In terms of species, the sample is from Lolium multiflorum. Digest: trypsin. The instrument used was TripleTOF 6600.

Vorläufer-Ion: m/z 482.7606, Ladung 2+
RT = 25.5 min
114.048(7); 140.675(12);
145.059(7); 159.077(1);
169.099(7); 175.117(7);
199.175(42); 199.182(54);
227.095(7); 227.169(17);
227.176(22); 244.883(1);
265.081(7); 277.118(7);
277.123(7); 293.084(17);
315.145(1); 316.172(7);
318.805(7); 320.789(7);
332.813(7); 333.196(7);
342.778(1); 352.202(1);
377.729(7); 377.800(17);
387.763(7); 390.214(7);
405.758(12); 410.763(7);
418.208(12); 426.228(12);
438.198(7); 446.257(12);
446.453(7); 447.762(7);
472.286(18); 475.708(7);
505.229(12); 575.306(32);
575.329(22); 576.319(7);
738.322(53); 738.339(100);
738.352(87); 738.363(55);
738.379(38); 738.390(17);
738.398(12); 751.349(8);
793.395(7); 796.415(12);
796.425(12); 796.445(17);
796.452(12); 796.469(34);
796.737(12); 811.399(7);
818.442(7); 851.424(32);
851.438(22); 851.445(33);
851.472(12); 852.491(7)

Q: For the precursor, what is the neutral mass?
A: 963.507 Da, where the mass equals 2 times (m/z − 1.00728).

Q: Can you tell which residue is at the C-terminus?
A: R, arginine.

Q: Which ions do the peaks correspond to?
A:
- y6, 738.339
- a2, 199.182
- y5, 575.306
- y7, 851.424
- b2, 227.176
- y7++, 426.228
- y4, 446.257
- y1, 175.117
- y3-NH3, 316.172
- y3, 333.196
- b3, 390.214
- y5 13C, 576.319

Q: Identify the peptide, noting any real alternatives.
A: IIM[+31.9898]ELSAR
Assignment confidence: 90%

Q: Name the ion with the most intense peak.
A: Identity of m/z 738.339: y6 - the last 6 residues (MELSAR), charge 1+.